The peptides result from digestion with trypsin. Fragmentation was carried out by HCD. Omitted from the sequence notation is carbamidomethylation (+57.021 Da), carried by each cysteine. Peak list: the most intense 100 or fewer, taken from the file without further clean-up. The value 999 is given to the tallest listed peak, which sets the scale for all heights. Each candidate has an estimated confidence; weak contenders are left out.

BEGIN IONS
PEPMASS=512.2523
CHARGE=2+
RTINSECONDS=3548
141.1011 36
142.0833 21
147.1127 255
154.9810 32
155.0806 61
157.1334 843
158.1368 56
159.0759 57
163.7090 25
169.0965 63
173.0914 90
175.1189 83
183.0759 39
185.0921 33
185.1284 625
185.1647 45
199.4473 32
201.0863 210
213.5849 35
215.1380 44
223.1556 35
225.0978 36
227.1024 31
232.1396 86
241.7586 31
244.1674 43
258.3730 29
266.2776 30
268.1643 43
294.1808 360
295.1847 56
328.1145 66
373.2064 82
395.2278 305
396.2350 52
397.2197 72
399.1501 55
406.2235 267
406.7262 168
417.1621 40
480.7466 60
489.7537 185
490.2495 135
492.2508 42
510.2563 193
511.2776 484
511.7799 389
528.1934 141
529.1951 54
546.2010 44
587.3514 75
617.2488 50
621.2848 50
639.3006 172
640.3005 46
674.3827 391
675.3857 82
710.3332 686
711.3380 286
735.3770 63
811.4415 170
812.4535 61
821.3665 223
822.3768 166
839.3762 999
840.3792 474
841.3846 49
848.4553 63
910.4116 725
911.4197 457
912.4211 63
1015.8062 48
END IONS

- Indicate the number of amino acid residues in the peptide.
  9 residues in total.

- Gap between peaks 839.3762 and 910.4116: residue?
  The difference is 71.0354, which corresponds to alanine (A), residue mass 71.0371.

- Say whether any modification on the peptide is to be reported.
  No reportable modification.

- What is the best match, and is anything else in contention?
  {"LAEAEDTFK": 0.99}

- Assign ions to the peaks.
  y7 (839.3762) | a2 (157.1334) | y8 (910.4116) | y6 (710.3332) | b2 (185.1284) | y7+i (840.3792) | y8+i (911.4197) | y2 (294.1808) | y3 (395.2278) | y6+i (711.3380) | y1 (147.1127) | y7-H2O (821.3665) | int AE (201.0863) | y4 (510.2563) | y5 (639.3006) | y7-H2O+i (822.3768) | int AE-CO (173.0914) | y8+2i (912.4211) | a2+i (158.1368) | y2+i (295.1847) | y3+i (396.2350) | y5-H2O (621.2848) | y7+2i (841.3846) | y5+i (640.3005) | int AEDT (417.1621) | int AE-H2O (183.0759)

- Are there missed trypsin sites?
  There are none.

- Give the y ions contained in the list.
  y1, y2, y3, y4, y5, y6, y7 and y8.

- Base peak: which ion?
  m/z 839.3762 is due to y7, that is, the last 7 residues (EAEDTFK), charge 1+.

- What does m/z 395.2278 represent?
  That peak, m/z 395.2278, is y3: the last 3 residues (TFK), charge 1+.